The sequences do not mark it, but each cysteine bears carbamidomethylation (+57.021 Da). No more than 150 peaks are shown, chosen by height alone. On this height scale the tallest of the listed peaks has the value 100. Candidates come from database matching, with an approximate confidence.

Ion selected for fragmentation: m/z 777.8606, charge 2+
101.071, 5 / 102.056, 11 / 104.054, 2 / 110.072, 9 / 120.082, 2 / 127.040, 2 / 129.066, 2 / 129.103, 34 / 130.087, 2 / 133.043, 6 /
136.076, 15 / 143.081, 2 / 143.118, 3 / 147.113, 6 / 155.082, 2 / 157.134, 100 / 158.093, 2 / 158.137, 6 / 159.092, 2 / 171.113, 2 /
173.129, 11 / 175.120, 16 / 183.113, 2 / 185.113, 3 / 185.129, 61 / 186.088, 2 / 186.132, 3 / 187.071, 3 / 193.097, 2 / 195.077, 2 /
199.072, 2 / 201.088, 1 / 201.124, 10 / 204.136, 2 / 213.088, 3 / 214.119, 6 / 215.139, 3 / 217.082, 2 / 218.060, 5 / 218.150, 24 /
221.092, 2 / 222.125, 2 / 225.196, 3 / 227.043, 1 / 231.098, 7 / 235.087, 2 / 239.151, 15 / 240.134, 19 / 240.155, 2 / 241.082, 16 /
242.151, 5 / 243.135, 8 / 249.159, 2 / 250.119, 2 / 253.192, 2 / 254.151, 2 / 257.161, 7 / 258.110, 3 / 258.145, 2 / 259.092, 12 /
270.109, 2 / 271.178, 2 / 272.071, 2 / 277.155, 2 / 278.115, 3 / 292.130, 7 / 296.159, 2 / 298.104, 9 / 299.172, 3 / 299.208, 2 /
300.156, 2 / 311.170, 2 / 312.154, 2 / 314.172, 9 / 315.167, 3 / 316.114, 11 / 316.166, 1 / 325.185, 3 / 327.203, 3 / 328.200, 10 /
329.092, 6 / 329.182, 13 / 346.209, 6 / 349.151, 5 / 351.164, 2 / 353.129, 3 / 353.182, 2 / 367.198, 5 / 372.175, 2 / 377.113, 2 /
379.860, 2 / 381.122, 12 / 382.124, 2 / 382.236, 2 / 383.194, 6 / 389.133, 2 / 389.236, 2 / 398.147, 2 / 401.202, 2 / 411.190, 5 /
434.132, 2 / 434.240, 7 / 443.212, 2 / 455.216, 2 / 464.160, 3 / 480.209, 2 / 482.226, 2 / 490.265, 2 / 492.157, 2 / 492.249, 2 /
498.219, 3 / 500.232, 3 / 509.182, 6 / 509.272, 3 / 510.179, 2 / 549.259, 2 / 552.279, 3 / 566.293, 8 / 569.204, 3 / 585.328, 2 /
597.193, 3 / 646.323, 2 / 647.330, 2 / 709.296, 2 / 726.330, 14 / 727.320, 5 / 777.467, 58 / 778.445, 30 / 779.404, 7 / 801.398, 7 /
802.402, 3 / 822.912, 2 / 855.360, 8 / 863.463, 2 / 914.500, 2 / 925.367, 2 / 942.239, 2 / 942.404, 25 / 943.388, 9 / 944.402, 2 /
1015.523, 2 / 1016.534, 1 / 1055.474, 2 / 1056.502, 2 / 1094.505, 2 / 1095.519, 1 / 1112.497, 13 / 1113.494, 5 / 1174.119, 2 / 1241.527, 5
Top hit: ALEEGLSECGYQKA - 99%
Modified residues: only the fixed ones
Chemical formula: C65H103N17O25S
Error: +2.2 ppm
Intensity explained: 58%
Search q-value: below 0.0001
Protein match: alanine--glyoxylate transaminase (NCU01821, Q7RWC1)
Residues: 433-446
Order not shown by the fragments: A1-L2, K13-A14
Explained peaks:
  101.071 immonium Q
  102.056 immonium E
  133.043 immonium C(cam)
  136.076 immonium Y
  143.118 internal GL-CO
  157.134 a2
  158.137 a2 M+1
  171.113 internal GL
  185.129 b2
  186.132 b2 M+1
  187.071 internal EG
  193.097 internal GY-CO
  199.072 internal SE-H2O
  201.124 y2-NH3
  215.139 internal LE-CO
  217.082 internal SE
  218.060 internal CG
  218.150 y2
  221.092 internal GY
  231.098 internal EE-CO
  240.134 internal GLS-H2O
  241.082 internal EE-H2O
  243.135 internal LE
  257.161 internal QK
  258.145 internal GLS
  259.092 internal EE
  292.130 internal YQ
  296.159 b3-H2O
  298.104 internal EEG-H2O
  300.156 internal EGL
  314.172 b3
  316.114 internal EEG
  328.200 y3-H2O
  329.182 y3-NH3
  346.209 y3
  349.151 internal GYQ
  372.175 internal LEE
  377.113 internal SEC
  381.122 internal CGY
  382.124 internal CGY M+1
  434.132 internal SECG
  443.212 b4
  482.226 b5-H2O
  492.249 y4-NH3
  500.232 b5
  509.182 internal CGYQ
  509.272 y4
  549.259 y5-NH3
  566.293 y5
  709.296 y6-NH3
  726.330 y6
  855.360 y7
  925.367 y8-NH3
  942.404 y8
  1055.474 y9
  1094.505 y10-H2O
  1112.497 y10
  1113.494 y10 M+1
  1241.527 y11

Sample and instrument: The sample was taken from Neurospora crassa. Sample details: strain: FGSC 2489; genotype: wild type; medium: Vogel's salts, pre-grown on 2% sucrose; treatment: cellobiose; dose: 0.5%; time: 2 minute. Proteolysis was carried out with trypsin. Instrument for these spectra: Q Exactive.